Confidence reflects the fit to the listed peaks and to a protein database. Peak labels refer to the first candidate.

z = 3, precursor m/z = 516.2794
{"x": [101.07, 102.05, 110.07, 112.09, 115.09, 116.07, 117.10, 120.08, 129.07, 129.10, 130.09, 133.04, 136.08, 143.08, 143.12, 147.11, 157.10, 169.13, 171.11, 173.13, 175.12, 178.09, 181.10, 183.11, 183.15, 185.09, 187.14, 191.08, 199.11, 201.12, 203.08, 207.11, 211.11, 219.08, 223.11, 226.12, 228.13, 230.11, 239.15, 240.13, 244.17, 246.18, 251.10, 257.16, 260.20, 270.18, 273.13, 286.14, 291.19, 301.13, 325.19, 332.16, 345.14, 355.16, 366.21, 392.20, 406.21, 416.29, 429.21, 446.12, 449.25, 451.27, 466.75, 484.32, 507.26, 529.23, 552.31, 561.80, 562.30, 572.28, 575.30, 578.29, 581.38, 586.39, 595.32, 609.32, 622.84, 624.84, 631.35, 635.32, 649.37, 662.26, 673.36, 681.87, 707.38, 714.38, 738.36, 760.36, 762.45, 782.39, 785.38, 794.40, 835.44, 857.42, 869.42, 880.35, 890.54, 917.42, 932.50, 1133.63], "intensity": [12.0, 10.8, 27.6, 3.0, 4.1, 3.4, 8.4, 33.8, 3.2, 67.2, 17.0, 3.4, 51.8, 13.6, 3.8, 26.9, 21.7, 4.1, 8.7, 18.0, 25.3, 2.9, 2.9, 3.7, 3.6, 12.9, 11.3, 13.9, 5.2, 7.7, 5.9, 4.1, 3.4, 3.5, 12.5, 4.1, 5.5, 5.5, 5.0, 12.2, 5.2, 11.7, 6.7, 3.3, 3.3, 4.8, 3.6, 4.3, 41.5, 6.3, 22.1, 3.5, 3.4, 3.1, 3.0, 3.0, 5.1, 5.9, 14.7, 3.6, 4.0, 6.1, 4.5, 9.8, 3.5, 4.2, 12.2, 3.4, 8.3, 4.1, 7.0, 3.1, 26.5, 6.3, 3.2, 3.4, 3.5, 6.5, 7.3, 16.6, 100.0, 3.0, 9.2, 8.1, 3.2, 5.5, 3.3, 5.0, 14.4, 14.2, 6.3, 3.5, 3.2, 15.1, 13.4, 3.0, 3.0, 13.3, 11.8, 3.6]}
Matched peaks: 175.12 = y1+, 451.27 = y3+, 552.31 = y4+, 649.37 = y5+, 325.19 = y5++, 762.45 = y6+, 890.54 = y7+, 1133.63 = y9+, 631.35 = y10++, 681.87 = y11++, 185.09 = b2+, 286.14 = b3+, 529.23 = b5+, 785.38 = b7+, 622.84 = y10-NH3++, 673.36 = y11-NH3++, 157.10 = a2+, 345.14 = internal TQD, 101.07 = imm. Q, 112.09 = imm. R-NH3, 136.08 = imm. Y
First choice: SPTQDQKLPTYLR
P(correct): 0.99
PTMs: none
Elemental formula: C68H111N19O22
Monoisotopic mass: 1545.8151 Da
Error: +0.8 ppm
Cleavages seen: 10 of 12
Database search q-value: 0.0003
From protein: Adhesion G protein-coupled receptor F5 (Adgrf5, G5E8Q8)
Residues: 737-749
Species: Mus musculus
Residues whose order the peaks leave open: S1-P2, Y11-L12

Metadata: The biological source of the sample is Mus musculus. Digestion was done with trypsin. Fragmentation | HCD.